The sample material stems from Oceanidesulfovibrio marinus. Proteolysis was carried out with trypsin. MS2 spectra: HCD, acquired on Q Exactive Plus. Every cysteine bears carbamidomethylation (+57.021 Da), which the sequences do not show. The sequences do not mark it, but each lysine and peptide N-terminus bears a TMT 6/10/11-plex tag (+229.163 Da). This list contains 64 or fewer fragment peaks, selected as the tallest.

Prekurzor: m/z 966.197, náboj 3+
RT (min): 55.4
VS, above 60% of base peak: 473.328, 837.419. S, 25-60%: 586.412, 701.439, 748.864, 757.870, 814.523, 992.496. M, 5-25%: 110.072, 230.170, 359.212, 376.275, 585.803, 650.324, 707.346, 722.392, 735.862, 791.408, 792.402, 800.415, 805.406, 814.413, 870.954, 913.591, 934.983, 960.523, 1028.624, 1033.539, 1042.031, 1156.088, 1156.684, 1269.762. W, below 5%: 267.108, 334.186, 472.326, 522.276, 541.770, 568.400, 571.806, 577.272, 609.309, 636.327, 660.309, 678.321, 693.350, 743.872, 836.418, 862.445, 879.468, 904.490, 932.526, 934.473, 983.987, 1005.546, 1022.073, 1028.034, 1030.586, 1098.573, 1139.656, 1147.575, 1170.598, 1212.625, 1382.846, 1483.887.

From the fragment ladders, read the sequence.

The precursor ion at m/z 966.197 carries charge 3+, so its neutral mass is 2895.569 Da.

y-ion ladder, read starting at the C-terminus, from H2O plus a proton (19.018):
y1 376.275: +357.257 = K(+229.16)
y2 473.328: +97.053 = P
y3 586.412: +113.084 = L/I
y4 701.439: +115.027 = D
y5 814.523: +113.084 = L/I
y6 913.591: +99.068 = V
y7 1028.624: +115.033 = D
y8 1156.684: +128.060 = Q
y9 1269.762: +113.078 = L/I
y10 1382.846: +113.084 = L/I
y11 1483.887: +101.041 = T
Last y -> MH+ (whole peptide): 1412.69 = a stretch of undetermined residues

b ladder from the N-terminus, baseline proton = 1.007:
b1 359.212: +358.205 = E with the terminal +229.16
b2 522.276: +163.064 = Y
b3 609.309: +87.033 = S
b4 722.392: +113.083 = L/I
b5 837.419: +115.027 = D
b6 934.473: +97.054 = P
b7 1033.539: +99.066 = V
b8 1170.598: +137.059 = H

Joining the ladders at b 1170.598 and y 1483.887: 243.10 = a gap, perhaps D + Q, or E + N, or G + W

These steps get as far as EYSLDPVH[gap 243.10]TLLQDVLDLPK, leaving the gaps open. Read L as L or I.

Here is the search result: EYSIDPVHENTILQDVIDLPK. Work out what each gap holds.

243.10 Da is EN, whose residues add up to 243.086.
Calculated mass 2895.564 Da; observed 2895.569 Da.

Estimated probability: 0.99
Ion assignments: 376.275 y1; 473.328 y2; 586.412 y3; 701.439 y4; 814.523 y5; 913.591 y6; 1028.624 y7; 1156.684 y8; 1269.762 y9; 1382.846 y10; 1483.887 y11; 932.526 y14^2; 1030.586 y16^2; 359.212 b1; 522.276 b2; 609.309 b3; 722.392 b4; 837.419 b5; 934.473 b6; 1033.539 b7; 1170.598 b8; 585.803 b8^2; 650.324 b9^2; 707.346 b10^2; 757.870 b11^2; 814.413 b12^2; 870.954 b13^2; 934.983 b14^2; 992.496 b15^2; 1042.031 b16^2; 1098.573 b17^2; 1156.088 b18^2; 1212.625 b19^2; 568.400 y3-H2O; 1139.656 y8-NH3; 1022.073 y16-NH3^2; 748.864 b11-H2O^2; 805.406 b12-H2O^2; 862.445 b13-NH3^2; 983.987 b15-NH3^2; 1147.575 b18-NH3^2; 1005.546 a7; 960.523 p-NH3^3; 267.108 int HE; 334.186 int PVH; 577.272 int PVHEN; 678.321 int PVHENT; 110.072 imm. H; 230.170 tag ion